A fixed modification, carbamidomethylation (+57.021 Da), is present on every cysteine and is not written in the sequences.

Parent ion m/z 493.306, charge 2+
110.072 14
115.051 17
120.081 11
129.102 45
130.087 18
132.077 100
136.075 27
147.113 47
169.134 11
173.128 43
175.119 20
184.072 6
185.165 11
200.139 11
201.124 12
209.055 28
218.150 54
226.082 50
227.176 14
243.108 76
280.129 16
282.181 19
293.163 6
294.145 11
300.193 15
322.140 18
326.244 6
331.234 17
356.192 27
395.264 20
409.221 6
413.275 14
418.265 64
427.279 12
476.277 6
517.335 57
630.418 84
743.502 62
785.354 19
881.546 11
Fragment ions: 630.42 is y6+; 243.11 is b2+; 418.27 is y4+; 743.50 is y7+; 517.34 is y5+; 218.15 is y2+; 226.08 is b2-NH3+; 147.11 is y1+; 129.10 is y1-H2O+; 356.19 is b3+; 282.18 is LVS-H2O internal; 130.09 is y1-NH3+; 331.23 is y3+; 300.19 is LVS internal; 413.28 is LLVS internal; 227.18 is LL internal; 427.28 is y8-H2O++; 201.12 is y2-NH3+; 200.14 is y2-H2O+; 326.24 is LLV internal
Sequence: NQLLVSIAK (secure, 99%)
Formula: C44H80N12O13
Theoretical neutral mass: 984.5968 Da
Explained intensity: 64%
Backbone bonds with an ion: 7 of 8
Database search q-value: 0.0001
Order not fixed by the main ion series: N1-Q2

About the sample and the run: Proteolytic enzyme: trypsin. Instrument of acquisition: Q Exactive.